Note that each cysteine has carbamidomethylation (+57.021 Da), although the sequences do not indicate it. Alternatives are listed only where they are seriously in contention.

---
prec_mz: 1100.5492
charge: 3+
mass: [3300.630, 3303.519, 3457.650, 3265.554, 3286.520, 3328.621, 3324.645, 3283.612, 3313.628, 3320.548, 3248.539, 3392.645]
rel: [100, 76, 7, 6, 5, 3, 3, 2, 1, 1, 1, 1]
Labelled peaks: no ion series assigned
Leading candidate: NGFIQSLKDDPSQSANVLGEAQKLNDSQAPK 0.60 or other 0.40

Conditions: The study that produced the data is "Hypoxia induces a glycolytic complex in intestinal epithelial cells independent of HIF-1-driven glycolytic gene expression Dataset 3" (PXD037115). The specimen is from Homo sapiens. Digestion was done with trypsin. Note that the instrument was Q Exactive. Note that fragments of known charge are reported as if singly charged.